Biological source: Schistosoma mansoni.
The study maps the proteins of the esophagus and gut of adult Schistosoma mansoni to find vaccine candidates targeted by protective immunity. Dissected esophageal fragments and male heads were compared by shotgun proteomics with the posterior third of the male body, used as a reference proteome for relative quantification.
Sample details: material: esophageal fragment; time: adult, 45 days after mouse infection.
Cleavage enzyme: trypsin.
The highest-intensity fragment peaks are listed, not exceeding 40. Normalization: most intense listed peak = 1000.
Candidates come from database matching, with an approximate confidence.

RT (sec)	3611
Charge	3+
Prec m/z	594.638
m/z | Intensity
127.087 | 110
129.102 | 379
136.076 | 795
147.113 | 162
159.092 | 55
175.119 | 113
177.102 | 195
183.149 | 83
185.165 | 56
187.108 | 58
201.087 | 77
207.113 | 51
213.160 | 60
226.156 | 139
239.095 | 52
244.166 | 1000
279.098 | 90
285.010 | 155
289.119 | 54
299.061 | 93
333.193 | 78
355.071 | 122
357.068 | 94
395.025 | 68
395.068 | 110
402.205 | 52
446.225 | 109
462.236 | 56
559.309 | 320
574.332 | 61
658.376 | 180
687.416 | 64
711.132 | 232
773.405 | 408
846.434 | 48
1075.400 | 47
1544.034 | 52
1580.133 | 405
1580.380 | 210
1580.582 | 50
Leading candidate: (cam)-FKEIAEAYDVLSDPK (confidence 0.70)
Observed mass: 1780.892 Da
Peak annotations:
y1+: 147.11
y2+: 244.17
y4+: 446.23
y5+: 559.31
y6+: 658.38
y7+: 773.41
b2+: 333.19
b3+: 462.24
b7+: 846.43
y1-H2O+: 129.10
y2-H2O+: 226.16
a1+: 177.10
VL-CO internal: 185.17
AE internal: 201.09
VL internal: 213.16
YD internal: 279.10
Imm-Y: 136.08